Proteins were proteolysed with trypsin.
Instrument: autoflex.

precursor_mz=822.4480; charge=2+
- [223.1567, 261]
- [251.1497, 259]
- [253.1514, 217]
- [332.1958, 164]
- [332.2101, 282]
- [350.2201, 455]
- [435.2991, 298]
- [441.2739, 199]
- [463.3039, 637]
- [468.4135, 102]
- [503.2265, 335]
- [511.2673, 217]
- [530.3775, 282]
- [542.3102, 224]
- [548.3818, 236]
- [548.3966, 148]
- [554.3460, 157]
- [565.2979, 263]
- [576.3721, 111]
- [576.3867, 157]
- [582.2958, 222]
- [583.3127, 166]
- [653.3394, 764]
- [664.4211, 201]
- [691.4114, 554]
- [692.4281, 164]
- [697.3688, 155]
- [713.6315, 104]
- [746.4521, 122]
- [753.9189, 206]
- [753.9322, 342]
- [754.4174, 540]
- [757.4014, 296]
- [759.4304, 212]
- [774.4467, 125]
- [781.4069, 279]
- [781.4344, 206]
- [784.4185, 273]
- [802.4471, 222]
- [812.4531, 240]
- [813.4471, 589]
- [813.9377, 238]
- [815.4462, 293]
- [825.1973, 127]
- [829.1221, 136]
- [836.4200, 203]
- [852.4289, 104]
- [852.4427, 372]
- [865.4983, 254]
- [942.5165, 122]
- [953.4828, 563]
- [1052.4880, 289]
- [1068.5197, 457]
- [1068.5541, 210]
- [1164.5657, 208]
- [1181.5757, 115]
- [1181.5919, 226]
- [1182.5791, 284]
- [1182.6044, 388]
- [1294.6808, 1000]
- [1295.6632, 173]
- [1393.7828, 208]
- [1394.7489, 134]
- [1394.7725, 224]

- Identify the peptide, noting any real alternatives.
  - HLVLLDTAQAAAAGHR 99%

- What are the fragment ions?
  511.2673 y5
653.3394 y7
781.4069 y8
852.4427 y9
953.4828 y10
1068.5197 y11
1181.5919 y12
1294.6808 y13
697.3688 y14^2
753.9189 y15^2
251.1497 b2
350.2201 b3
463.3039 b4
576.3867 b5
691.4114 b6
1164.5657 y12-NH3
582.2958 y12-H2O^2
332.2101 b3-H2O
774.4467 b7-H2O
223.1567 a2
813.4471 prec-H2O^2
813.9377 prec-NH3^2

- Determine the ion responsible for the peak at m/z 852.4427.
  The peak at m/z 852.4427 is y9: the last 9 residues (AQAAAAGHR), charge 1+.

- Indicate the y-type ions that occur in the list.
  y5, y7, y8, y9, y10, y11, y12, y13, y14 and y15.